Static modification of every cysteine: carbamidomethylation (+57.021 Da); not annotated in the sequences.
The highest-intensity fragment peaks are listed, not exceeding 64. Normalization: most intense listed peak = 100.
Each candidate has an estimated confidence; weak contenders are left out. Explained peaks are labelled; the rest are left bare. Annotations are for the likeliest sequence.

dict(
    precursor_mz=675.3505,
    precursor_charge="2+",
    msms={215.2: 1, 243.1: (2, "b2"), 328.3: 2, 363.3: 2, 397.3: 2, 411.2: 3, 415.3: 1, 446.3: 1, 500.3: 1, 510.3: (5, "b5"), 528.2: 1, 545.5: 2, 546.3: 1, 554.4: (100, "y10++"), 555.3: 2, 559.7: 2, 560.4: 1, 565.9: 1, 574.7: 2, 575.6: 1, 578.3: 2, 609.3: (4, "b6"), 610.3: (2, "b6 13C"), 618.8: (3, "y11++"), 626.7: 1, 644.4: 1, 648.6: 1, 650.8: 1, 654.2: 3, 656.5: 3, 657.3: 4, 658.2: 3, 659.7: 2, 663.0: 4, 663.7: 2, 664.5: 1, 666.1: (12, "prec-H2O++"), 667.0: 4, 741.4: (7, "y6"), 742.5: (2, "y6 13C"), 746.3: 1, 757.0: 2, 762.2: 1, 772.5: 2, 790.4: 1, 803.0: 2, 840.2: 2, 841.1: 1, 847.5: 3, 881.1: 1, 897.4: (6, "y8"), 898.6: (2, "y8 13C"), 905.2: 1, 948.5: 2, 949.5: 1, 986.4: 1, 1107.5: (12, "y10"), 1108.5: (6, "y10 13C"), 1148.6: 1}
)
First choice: IEPLGVYSENTK - 99%
Modifications: none
Calculated monoisotopic mass: 1348.6874 Da
Intensity explained: 67%
Cleavages seen: 5 of 11
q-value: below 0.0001
Measured neutral mass: 1348.686 Da

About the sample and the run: The sample derives from Magallana gigas. Conditions of this sample: material: gill mitochondria; extract: phosphoprotein-enriched mitochondrial proteins. Cleavage enzyme: trypsin. Expect fragment mass errors of up to 0.5 m/z.